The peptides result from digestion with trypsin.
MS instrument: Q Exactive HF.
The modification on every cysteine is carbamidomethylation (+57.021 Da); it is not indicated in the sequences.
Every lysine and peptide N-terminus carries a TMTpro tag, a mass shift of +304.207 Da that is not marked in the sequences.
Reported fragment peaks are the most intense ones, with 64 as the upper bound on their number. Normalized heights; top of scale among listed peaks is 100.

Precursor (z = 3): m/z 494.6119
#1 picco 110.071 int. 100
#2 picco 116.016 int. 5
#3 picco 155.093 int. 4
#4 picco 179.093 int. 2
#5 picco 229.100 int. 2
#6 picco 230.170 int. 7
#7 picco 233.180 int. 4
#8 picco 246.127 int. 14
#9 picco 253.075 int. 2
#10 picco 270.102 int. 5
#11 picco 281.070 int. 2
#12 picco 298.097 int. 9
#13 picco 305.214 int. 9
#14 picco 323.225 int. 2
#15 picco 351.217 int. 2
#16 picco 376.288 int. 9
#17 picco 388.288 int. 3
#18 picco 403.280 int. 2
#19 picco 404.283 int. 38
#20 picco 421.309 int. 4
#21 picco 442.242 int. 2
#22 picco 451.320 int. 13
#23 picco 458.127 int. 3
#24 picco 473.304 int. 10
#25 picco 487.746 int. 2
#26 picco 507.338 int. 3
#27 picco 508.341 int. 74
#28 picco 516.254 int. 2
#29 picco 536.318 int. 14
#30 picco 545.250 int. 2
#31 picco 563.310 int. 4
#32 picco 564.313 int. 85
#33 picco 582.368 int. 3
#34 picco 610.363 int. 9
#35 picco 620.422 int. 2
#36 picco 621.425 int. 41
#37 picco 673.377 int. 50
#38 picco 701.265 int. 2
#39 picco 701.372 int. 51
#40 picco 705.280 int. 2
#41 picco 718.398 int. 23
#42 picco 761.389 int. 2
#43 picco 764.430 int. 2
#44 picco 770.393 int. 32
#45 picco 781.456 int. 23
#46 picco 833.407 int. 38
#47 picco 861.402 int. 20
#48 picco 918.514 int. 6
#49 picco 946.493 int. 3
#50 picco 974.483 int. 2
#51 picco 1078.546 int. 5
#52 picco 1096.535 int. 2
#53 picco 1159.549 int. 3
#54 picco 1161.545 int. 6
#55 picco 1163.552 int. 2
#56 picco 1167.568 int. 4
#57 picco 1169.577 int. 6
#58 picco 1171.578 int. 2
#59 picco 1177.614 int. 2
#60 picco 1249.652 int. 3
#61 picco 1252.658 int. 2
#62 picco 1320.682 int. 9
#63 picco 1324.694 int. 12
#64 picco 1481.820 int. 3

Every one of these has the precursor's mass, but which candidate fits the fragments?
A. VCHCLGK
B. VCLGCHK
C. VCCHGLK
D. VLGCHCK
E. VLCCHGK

VCHCLGK, option A. Ion matches (b and y): 13 for A, 6 for B, 8 for C, 4 for D and 7 for E.

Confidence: near certain, 99%
What each peak is: {"110.071": "imm H", "270.102": "int. CH-CO", "298.097": "int. CH", "305.214": "cleaved tag", "376.288": "a1", "404.283": "b1", "451.320": "y1", "458.127": "int. CHC", "487.746": "b5++", "508.341": "y2", "516.254": "b6++", "536.318": "a2", "564.313": "b2", "621.425": "y3", "673.377": "a3", "701.372": "b3", "764.430": "y4-NH3", "781.456": "y4", "833.407": "a4", "861.402": "b4", "918.514": "y5", "946.493": "a5", "974.483": "b5", "1078.546": "y6", "1481.820": "p"}